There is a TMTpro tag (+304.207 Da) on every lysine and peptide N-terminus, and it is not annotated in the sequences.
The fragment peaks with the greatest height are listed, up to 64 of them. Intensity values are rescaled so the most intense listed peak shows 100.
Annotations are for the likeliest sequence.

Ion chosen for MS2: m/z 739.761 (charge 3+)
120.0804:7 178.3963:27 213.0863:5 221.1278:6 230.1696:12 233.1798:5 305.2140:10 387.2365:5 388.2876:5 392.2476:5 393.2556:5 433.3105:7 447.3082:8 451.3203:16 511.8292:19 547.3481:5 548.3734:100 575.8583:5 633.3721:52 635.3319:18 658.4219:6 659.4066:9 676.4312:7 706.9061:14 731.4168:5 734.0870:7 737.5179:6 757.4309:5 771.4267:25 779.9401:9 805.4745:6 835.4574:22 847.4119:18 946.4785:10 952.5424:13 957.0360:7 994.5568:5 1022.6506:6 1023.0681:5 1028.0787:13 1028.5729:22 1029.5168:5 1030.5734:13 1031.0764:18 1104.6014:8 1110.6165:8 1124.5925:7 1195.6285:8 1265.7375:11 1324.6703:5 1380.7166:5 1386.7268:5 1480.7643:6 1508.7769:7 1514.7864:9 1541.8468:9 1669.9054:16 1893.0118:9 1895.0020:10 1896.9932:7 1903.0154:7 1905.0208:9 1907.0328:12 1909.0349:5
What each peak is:
y1 +K	451.3203
y2 +P	548.3734
y3 +Q	676.4312
y4 +E	805.4745
y5 +F	952.5424
y7 +GD	1124.5925
y8 +A	1195.6285
y9 +E	1324.6703
y11 +GV	1480.7643
b1 +K	737.5179
b3 2+ +GV	447.3082
b4 +E	1022.6506
b4 2+	511.8292
b5 2+ +A	547.3481
b6 2+ +G	575.8583
b7 +D	1265.7375
b7 2+	633.3721
b8 2+ +F	706.9061
b9 +E	1541.8468
b9 2+	771.4267
b10 +Q	1669.9054
b10 2+	835.4574
y1-H2O	433.3105
y3-H2O	658.4219
y3-NH3	659.4066
precursor-NH3 3+	734.0870
imm F	120.0804
cleaved tag	305.2140
Top candidate: KGVEAGDFEQPK
Conf.: 99%
Mods: only the fixed ones
Elemental formula: C81[13C]21H164N18[15N]6O29
Monoisotopic mass: 2216.2623 Da
Backbone bonds with an ion: 10 of 11
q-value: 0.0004
Protein's organism: Saccharomyces cerevisiae
Observed mass: 2216.261 Da

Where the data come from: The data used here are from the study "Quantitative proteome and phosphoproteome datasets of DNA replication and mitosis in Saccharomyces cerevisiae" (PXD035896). The sample derives from Saccharomyces cerevisiae. Recorded for this sample: strain: W303; material: cells; genotype: wild type; medium: YEPD (yeast extract, peptone, glucose); method: TMT isobaric labelling. Proteins were digested with trypsin. The peptide ions were fragmented by HCD.